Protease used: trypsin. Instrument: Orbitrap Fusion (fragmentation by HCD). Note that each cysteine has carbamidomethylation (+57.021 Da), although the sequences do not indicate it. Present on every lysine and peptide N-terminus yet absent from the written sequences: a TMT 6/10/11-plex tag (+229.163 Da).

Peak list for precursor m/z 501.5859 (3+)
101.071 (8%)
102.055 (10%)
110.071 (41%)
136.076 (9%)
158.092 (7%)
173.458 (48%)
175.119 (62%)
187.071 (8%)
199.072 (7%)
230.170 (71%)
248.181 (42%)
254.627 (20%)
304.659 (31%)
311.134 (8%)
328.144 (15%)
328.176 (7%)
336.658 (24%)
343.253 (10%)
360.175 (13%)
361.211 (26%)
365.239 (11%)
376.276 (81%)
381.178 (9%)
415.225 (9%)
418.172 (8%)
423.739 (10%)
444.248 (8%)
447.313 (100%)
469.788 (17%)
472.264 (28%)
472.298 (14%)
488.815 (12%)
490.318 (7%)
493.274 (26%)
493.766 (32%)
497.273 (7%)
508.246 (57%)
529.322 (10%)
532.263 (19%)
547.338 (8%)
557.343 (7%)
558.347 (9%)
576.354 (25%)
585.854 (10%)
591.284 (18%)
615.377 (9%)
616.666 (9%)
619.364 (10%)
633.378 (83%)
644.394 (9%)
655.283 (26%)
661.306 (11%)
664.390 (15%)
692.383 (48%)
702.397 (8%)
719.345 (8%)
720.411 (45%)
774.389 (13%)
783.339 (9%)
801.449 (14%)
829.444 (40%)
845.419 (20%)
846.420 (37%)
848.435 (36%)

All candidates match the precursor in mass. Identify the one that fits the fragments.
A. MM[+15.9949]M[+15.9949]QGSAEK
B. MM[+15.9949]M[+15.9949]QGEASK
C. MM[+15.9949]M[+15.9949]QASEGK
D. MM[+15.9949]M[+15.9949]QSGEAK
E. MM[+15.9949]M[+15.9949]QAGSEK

D
Matched b and y ions per candidate: 7 for A, 6 for B, 6 for C, 9 for D and 6 for E.

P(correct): 98%
Fragment matches: 447.313 y2, 633.378 y4, 376.276 y1, 230.170 cleaved tag, 508.246 b2, 720.411 y5, 361.211 b1, 655.283 b3, 576.354 y3, 591.284 b3-CH4SO, 102.055 imm E, 558.347 y3-H2O, 783.339 b4, 444.248 b2-CH4SO, 101.071 imm Q, 702.397 y5-H2O, 719.345 b4-CH4SO